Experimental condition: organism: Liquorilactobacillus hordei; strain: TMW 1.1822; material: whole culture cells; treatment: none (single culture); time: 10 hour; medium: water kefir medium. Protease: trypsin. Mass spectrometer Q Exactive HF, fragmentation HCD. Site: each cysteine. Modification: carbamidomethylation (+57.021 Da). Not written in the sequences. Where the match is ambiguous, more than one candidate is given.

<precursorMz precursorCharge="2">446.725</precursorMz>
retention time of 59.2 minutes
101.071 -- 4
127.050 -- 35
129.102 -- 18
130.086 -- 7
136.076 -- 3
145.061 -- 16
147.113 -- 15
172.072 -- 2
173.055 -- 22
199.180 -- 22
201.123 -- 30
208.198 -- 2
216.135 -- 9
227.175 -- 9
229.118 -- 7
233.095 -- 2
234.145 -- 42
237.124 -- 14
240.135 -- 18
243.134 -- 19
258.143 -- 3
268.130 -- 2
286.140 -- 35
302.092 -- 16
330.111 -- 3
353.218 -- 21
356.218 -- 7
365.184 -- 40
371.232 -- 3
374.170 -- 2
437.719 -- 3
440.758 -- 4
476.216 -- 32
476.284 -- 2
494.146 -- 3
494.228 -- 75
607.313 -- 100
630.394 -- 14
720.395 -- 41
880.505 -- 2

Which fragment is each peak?
147.113: y1
234.145: y2
365.184: y3
494.228: y4
607.313: y5
720.395: y6
173.055: b2
286.140: b3
129.102: y1-H2O
130.086: y1-NH3
216.135: y2-H2O
476.216: y4-H2O
268.130: b3-H2O
145.061: a2
258.143: a3
437.719: parent-H2O 2+
199.180: internal LL-CO
201.123: internal DL-CO
227.175: internal LL
229.118: internal DL
243.134: internal LE
356.218: internal LLE

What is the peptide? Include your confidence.
GDLLEMSK [confident]

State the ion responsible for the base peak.
The m/z 607.313 peak is y5, meaning the last 5 residues (LEMSK), charge 1+.

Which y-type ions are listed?
y1, y2, y3, y4, y5 and y6.